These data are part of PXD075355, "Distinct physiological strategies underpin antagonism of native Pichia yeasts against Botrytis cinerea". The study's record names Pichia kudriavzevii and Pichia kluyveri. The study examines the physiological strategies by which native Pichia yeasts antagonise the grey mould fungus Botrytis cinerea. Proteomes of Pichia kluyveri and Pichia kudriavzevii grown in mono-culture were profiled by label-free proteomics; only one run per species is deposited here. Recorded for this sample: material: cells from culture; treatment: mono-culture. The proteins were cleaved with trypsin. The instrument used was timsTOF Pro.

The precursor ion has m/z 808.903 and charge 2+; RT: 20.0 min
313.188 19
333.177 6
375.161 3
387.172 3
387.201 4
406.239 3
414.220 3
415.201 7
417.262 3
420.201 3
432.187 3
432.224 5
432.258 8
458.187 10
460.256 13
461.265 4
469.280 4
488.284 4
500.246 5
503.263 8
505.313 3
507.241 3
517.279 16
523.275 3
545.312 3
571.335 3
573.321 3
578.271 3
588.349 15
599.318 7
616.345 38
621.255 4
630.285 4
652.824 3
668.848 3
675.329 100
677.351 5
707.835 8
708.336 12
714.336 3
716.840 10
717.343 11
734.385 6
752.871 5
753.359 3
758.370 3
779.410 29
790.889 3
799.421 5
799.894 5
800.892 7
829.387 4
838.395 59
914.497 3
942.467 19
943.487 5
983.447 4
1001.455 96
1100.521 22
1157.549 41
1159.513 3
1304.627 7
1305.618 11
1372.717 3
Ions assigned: 333.177 is y3+ +N(+0.98)AK; 507.241 is y5+ +SS; 578.271 is y6+ +A; 675.329 is y7+ +P; 838.395 is y8+ +Y; 1001.455 is y9+ +Y; 1100.521 is y10+ +V; 1157.549 is y11+ +G; 1304.627 is y12+ +F; 716.840 is y13++ +Q; 313.188 is b3+ +LAQ; 460.256 is b4+ +F; 517.279 is b5+ +G; 616.345 is b6+ +V; 779.410 is b7+ +Y; 942.467 is b8+ +Y; 983.447 is y9-H2O+; 707.835 is y13-H2O++; 708.336 is y13-NH3++; 500.246 is b5-NH3+; 599.318 is b6-NH3+; 432.258 is a4+; 588.349 is a6+; 799.894 is parent-H2O++; 432.224 is QFGV internal; 458.187 is PASSN(+0.98) internal; 717.343 is y13++ isotope
Call: LAQFGVYYPASSN(+0.98)AK, 95%
Elemental formula: C75H109N17O23 | Calculated mass: 1615.7882 Da | Backbone bonds with an ion: 10 of 14 | Order taken from the database: L1-A2, N13-K15